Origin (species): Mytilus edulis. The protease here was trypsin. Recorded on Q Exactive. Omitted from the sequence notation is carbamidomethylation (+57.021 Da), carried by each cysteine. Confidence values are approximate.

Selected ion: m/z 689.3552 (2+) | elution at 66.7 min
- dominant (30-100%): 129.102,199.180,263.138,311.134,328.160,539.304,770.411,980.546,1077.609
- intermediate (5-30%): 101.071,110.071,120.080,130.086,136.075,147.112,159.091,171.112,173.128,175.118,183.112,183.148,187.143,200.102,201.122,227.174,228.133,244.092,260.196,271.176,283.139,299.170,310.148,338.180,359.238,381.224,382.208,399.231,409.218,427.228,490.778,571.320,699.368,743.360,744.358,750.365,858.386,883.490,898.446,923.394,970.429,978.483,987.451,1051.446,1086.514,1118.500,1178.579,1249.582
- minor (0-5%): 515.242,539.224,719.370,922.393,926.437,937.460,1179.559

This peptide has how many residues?
The peptide is 12 residues long.

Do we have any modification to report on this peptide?
Negative.

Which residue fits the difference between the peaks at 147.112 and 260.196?
Here the gap is 113.084, a match for leucine or isoleucine (L/I) with its residue mass of 113.084.

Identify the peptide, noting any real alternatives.
KAAEDLNFNDLK
Match confidence: 99%

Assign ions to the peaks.
147.112 y1
260.196 y2
750.365 y6
978.483 y8
1178.579 y10
1249.582 y11
271.176 b3
515.242 b5
1118.500 b10
129.102 y1-H2O
130.086 y1-NH3
183.112 b2-NH3
382.208 b4-H2O
120.080 immonium F

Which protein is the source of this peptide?
Protein SSUH2 homolog (MEDL_4094, A0A8S3Q1J0), residues 234 to 245; number of other genes with the same peptide: 1.